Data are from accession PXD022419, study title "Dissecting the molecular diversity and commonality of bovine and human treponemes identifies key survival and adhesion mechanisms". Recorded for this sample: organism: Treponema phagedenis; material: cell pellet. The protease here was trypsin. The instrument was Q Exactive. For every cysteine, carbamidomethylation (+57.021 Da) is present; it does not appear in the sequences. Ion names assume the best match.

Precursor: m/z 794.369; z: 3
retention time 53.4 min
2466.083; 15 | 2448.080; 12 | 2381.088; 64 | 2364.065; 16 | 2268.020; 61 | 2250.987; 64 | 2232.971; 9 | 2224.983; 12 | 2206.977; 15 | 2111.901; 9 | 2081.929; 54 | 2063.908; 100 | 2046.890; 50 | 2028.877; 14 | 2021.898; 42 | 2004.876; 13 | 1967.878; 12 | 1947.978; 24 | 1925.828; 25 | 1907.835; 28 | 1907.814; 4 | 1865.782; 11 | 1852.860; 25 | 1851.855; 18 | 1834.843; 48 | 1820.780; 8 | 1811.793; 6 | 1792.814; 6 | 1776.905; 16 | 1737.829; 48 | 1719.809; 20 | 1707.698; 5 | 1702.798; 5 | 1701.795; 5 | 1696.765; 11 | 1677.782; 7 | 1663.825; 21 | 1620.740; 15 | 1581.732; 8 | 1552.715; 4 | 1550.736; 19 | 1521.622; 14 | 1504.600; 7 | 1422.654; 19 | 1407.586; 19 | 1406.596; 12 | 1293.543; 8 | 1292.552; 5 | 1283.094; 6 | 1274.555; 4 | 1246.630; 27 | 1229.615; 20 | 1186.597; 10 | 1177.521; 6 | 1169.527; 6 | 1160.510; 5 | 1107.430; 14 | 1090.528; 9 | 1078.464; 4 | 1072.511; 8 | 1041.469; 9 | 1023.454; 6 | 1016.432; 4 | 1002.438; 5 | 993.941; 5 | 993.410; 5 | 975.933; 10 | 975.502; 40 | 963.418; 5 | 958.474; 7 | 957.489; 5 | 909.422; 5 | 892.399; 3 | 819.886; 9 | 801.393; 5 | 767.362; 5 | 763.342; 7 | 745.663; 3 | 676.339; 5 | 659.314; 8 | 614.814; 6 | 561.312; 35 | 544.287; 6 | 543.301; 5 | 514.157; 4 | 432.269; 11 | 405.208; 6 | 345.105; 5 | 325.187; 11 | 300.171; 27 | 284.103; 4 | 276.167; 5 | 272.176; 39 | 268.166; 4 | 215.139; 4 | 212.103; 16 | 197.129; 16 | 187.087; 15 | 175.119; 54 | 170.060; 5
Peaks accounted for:
  175.12 y1 +R
  432.27 y3 +TR
  561.31 y4 +E
  676.34 y5 +D
  975.50 y7 +WI
  1090.53 y8 +D
  1246.63 y9 +R
  819.89 y12^2 +NYD
  1737.83 y13 +V
  1852.86 y14 +D
  1967.88 y15 +D
  2081.93 y16 +N
  1041.47 y16^2
  2268.02 y17 +W
  300.17 b2 +LW
  1406.60 b11
  1820.78 b14 +WID
  2206.98 b17 +ETR
  543.30 y4-H2O
  544.29 y4-NH3
  659.31 y5-NH3
  957.49 y7-H2O
  958.47 y7-NH3
  1072.51 y8-H2O
  1229.62 y9-NH3
  614.81 y9-H2O^2
  1620.74 y12-H2O
  1719.81 y13-H2O
  1834.84 y14-H2O
  975.93 y15-NH3^2
  2063.91 y16-H2O
  2250.99 y17-NH3
  1002.44 b8-H2O
  1274.56 b10-NH3
  272.18 a2
  2381.09 parent
  345.11 internal-NDD
Suggested sequence: LWNDDVNYDRDWIDETRR
Confidence: 99%
Other possibilities: n/a
PTMs: none; Cleavages seen: 13 of 17